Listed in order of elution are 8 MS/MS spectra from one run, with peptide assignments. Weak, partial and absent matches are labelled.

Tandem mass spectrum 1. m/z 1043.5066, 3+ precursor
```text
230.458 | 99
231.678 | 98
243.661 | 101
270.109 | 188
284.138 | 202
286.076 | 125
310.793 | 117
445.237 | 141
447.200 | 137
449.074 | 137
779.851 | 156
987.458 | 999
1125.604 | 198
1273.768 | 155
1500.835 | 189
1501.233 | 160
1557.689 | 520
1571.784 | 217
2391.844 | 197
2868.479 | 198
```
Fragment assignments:
| m/z | ion |
|---|---|
| 243.661 | b4²⁺ |
| 270.109 | internal-PGD |
| 284.138 | internal-PW |
| 445.237 | y5 |
| 447.200 | internal-PWY |
| 987.458 | y10 |
| 1125.604 | b9 |
| 1557.689 | y16 |
| 1571.784 | b12 |
Proposed sequence: KLFPWNPIEPWYPGDLGMPVC[+57.0215]EGPGGSK [60%]

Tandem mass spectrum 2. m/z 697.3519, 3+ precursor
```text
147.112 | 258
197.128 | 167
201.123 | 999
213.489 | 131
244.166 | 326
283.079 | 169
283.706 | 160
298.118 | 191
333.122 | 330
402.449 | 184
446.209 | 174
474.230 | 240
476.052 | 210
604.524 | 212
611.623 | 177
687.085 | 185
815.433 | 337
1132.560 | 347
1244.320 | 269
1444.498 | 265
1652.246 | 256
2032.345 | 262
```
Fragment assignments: no assignments
Proposed sequence: not identified

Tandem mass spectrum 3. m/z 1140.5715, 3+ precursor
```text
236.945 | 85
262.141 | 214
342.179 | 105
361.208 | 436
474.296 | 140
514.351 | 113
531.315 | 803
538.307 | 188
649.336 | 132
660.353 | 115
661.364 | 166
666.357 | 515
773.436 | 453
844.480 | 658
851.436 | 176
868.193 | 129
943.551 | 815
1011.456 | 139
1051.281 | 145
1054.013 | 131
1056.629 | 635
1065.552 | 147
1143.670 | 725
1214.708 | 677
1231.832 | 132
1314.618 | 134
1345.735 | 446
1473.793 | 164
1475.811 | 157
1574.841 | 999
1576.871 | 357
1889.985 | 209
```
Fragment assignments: no assignments
Proposed sequence: unassigned

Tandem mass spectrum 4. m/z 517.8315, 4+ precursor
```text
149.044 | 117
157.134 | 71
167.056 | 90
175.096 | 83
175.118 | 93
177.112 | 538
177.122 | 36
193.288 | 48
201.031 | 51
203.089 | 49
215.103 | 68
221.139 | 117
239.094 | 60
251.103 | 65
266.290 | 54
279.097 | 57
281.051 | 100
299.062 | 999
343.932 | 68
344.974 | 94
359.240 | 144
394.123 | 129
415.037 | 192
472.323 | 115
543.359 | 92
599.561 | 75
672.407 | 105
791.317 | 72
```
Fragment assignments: no assignments
Proposed sequence: no confident match

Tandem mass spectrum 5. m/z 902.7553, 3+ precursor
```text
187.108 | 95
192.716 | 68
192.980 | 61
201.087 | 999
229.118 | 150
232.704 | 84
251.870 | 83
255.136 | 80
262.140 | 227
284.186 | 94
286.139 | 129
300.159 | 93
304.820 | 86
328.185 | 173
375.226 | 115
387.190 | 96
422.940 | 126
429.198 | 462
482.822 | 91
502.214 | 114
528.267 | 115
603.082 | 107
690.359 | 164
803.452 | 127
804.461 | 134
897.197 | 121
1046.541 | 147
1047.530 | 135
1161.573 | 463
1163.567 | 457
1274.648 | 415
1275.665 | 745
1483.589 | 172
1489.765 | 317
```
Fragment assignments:
| m/z | ion |
|---|---|
| 690.359 | y6 |
| 803.452 | y7 |
| 1046.541 | y9 |
| 1274.648 | y11 |
Proposed sequence: [+42.0106]-MTQEELDALMNGGDLENLEALETK [60%]

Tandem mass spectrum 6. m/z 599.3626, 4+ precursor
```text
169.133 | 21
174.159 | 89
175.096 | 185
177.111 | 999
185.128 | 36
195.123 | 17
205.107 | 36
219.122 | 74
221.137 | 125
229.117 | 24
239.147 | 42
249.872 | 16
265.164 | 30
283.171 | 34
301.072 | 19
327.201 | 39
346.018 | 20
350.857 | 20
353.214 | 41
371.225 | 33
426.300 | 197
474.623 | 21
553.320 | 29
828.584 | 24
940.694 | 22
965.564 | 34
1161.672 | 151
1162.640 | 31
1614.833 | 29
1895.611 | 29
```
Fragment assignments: no assignments
Proposed sequence: no peptide assigned

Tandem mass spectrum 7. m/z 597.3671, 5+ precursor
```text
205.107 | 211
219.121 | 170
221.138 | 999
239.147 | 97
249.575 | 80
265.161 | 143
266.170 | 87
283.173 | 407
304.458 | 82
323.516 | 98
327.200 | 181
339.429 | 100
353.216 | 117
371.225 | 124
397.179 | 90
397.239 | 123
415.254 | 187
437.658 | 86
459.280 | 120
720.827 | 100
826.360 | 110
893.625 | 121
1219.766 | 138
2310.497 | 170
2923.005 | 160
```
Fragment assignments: no assignments
Proposed sequence: none found

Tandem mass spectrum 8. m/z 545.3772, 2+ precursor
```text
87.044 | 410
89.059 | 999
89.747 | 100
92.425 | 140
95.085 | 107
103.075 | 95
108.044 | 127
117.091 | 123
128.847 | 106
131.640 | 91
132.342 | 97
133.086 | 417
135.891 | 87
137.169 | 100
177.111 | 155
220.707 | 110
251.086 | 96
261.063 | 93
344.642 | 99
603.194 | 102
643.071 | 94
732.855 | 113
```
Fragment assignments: no assignments
Proposed sequence: no peptide assigned

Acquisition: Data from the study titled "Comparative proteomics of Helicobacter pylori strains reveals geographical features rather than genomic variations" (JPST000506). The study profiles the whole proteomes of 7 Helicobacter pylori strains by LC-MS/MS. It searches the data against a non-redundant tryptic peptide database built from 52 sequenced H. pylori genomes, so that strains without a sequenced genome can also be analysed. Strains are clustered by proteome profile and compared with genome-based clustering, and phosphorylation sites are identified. Experimental condition: organism: Helicobacter pylori. Digestion was done with trypsin.